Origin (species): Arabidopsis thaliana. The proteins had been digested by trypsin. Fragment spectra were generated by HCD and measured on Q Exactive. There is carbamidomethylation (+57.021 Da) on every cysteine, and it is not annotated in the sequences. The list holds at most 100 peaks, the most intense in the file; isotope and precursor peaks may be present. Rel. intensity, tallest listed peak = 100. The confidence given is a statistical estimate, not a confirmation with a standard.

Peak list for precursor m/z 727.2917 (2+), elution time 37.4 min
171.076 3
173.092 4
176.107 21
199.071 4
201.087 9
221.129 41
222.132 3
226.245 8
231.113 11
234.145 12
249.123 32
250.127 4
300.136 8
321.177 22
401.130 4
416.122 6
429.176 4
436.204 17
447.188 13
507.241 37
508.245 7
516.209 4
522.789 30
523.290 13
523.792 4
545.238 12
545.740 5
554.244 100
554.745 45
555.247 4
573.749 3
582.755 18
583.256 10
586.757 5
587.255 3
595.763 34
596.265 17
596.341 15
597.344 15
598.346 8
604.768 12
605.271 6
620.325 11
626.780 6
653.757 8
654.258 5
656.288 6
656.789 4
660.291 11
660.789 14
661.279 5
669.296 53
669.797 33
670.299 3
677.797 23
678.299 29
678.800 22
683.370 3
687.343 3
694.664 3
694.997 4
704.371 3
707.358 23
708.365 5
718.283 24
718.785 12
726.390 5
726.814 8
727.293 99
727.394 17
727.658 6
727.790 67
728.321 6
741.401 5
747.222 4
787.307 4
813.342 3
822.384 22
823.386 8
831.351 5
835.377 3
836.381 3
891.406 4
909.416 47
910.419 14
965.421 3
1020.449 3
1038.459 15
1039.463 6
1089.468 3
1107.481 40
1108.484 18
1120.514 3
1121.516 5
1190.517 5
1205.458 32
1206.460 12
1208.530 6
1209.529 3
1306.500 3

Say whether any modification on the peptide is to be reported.
Affirmative: phosphorylation on S3.

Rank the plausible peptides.
- FTS[+79.9663]ESDSIADSSK	almost certain

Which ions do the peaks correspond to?
234.15 y2, 321.18 y3, 436.20 y4, 507.24 y5, 620.33 y6, 707.36 y7, 822.38 y8, 909.42 y9, 1038.46 y10, 1205.46 y11, 1306.50 y12, 653.76 y12²⁺, 249.12 b2, 416.12 b3, 747.22 b6, 891.41 y9-H2O, 1020.45 y10-H2O, 1107.48 y11-H3PO4, 554.24 y11-H3PO4²⁺, 1208.53 y12-H3PO4, 604.77 y12-H3PO4²⁺, 231.11 b2-H2O, 447.19 b4-H3PO4, 221.13 a2, 678.30 prec-H3PO4²⁺, 718.28 prec-H2O²⁺, 727.29 prec²⁺, 222.13 a2 iso1, 250.13 b2 iso1, 508.25 y5 iso1, 554.75 y11-H3PO4²⁺ iso1, 555.25 y11-H3PO4²⁺ iso2, 605.27 y12-H3PO4²⁺ iso1, 654.26 y12²⁺ iso1, 678.80 prec-H3PO4²⁺ iso1, 708.37 y7 iso1, 718.79 prec-H2O²⁺ iso1, 727.79 prec²⁺ iso1, 823.39 y8 iso1, 910.42 y9 iso1, 1039.46 y10 iso1, 1108.48 y11-H3PO4 iso1, 1206.46 y11 iso1, 1209.53 y12-H3PO4 iso1

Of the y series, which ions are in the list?
y2, y3, y4, y5, y6, y7, y8, y9, y10, y11 and y12.

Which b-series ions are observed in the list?
b2, b3 and b6.

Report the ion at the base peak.
Peak m/z 554.244 -> y11-H3PO4²⁺: the last 11 residues (SESDSIADSSK), charge 2+ after loss of phosphoric acid.